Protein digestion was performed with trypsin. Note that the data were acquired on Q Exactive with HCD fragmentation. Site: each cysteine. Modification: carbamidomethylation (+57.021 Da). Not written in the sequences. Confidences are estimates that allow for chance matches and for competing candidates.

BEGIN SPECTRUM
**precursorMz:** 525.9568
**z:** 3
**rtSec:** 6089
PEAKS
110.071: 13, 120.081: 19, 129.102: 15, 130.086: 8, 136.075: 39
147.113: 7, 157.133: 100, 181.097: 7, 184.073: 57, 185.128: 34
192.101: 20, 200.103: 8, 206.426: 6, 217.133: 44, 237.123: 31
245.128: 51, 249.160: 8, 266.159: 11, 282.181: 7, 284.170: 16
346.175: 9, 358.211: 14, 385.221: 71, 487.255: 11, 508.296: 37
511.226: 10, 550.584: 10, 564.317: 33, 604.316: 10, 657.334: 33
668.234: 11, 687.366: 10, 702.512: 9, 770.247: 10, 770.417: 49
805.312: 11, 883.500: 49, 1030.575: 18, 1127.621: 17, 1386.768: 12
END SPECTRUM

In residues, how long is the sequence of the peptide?
The peptide has 13 residues.

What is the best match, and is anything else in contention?
ALYTPFLLMELHK
Posterior probability: 0.99
Not ruled out: none found

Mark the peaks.
immonium H 110.071
immonium F 120.081
y1-H2O 129.102
y1-NH3 130.086
immonium Y 136.075
y1 147.113
a2 157.133
b2 185.128
int(PF-CO) 217.133
int(PF) 245.128
y2-H2O 266.159
y2 284.170
int(TPF) 346.175
int(PFL) 358.211
int(LLME) 487.255
int(MELH) 511.226
y9++ 564.317
y5 657.334
y11-H2O++ 687.366
y6 770.417
y7 883.500
y8 1030.575
y9 1127.621

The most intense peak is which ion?
m/z 157.133 is a2: the first 2 residues (AL), charge 1+, minus CO.

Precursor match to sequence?
Theoretical m/z = 525.9583, thus error = -2.9 ppm.

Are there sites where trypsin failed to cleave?
No missed cleavages.

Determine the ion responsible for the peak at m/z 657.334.
What appears at m/z 657.334 is y5, namely the last 5 residues (MELHK), charge 1+.